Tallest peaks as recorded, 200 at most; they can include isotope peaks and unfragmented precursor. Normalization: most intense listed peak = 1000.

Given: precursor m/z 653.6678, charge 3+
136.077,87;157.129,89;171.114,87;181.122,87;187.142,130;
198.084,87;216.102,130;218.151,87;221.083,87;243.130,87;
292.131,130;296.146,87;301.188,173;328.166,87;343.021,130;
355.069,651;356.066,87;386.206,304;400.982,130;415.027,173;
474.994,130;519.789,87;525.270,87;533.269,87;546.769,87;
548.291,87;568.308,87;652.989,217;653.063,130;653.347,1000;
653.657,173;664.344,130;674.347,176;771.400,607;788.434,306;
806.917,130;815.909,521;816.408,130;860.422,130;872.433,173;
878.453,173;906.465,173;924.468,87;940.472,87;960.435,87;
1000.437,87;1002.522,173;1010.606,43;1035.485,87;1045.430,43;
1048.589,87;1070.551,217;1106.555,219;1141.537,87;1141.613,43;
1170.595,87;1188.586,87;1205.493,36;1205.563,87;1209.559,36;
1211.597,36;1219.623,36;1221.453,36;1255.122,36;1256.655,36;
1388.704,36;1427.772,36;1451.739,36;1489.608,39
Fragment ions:
immonium Y	136.077
b3-H2O	198.084
y2	218.151
y8^2	386.206
internal PEAGGL	525.270
y7	674.347
y8	771.400
y17-H2O^2	806.917
y17^2	815.909
y17^2 13C	816.408
y9	872.433
b11-H2O	906.465
b11	924.468
y11	1106.555
b13-H2O	1170.595
b13	1188.586
y12	1219.623
Match: GSAIPEAGGLAYTPAAQGEAK
Confidence: very likely
Molecular formula: C85H135N23O30 | Calculated mass: 1957.9745 Da | Error: +3.6 ppm | Share of listed intensity explained: 32% | Bonds covered: 8 of 20 | Neutral mass: 1957.982 Da

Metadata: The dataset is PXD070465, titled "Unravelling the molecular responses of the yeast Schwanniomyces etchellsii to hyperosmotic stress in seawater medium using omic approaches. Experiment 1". Experimental condition: organism: Schwanniomyces etchellsii; strain: CECT 11406; material: yeast cells. Peptides were produced with trypsin as the protease. Instrument for these spectra: TripleTOF 6600+.